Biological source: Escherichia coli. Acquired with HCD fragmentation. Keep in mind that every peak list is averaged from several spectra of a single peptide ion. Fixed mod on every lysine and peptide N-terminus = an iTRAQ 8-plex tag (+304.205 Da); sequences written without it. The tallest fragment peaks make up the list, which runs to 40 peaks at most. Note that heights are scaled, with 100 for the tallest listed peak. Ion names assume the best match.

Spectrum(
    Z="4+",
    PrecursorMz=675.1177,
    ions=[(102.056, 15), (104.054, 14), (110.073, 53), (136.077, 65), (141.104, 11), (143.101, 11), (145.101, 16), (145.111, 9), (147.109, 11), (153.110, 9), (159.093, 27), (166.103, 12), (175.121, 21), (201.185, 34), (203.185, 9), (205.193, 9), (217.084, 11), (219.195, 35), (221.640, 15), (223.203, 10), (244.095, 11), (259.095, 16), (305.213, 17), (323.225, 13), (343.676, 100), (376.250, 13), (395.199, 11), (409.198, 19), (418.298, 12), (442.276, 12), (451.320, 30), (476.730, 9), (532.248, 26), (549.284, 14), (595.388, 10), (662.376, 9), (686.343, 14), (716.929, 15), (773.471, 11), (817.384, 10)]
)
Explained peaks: 102.056: Imm-E, 104.054: Imm-M, 110.073: Imm-H, 136.077: Imm-Y, 175.121: y1+, 221.640: b1++, 244.095: int NE, 305.213: tag ion, 343.676: b3++, 409.198: b4++, 442.276: b1+, 532.248: b6-H2O++, 595.388: y7++, 686.343: b3+, 716.929: y9++, 773.471: y10++, 817.384: b4+
Best candidate: HEDMYTAINELINKLER, strong, 90%
Modified residues: only the fixed ones | Formula: C104[13C]14H193N31[15N]2O36S | Calculated mass: 2696.4417 Da | Bond coverage: 7 of 16 | Taxon: Escherichia coli